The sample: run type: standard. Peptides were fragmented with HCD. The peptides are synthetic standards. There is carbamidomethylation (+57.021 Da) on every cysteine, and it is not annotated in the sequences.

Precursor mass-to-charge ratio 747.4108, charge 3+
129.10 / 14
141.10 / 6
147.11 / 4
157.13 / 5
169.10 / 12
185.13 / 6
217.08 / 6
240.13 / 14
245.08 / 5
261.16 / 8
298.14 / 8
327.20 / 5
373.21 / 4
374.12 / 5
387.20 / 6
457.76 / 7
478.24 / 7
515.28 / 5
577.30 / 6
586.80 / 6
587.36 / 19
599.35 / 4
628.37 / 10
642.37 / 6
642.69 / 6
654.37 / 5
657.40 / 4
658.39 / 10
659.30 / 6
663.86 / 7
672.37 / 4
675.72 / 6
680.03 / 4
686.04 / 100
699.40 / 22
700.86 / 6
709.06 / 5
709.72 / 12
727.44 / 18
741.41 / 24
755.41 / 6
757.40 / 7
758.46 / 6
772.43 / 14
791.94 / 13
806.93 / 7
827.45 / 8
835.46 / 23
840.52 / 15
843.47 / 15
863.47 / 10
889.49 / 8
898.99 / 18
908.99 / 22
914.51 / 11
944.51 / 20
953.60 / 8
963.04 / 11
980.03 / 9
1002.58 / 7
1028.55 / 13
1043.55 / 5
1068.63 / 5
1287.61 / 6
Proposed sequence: IAPAAFSGQPQAVIMTSGPLKR
P(correct): 99%
Modifications: none; Calculated monoisotopic mass: 2239.2147 Da; Matched intensity: 45%; Bond coverage: 11 of 21; Precursor neutral mass: 2239.211 Da; Order not fixed by the main ion series: I1-A2, G8-Q9, P10-V13, S17-R22
Ions assigned:
a2+ 157.13
b2+ 185.13
internal APA 240.13
internal PAAF 387.20
y12-NH3++ 642.37
y6+ 657.40
y20+++ 686.04
y13++ 699.40
p-H2O+++ 741.41
y7+ 758.46
y15++ 791.94
y16++ 835.46
y8+ 889.49
y17++ 908.99
y18++ 944.51
y19++ 980.03
y9+ 1002.58
y20++ 1028.55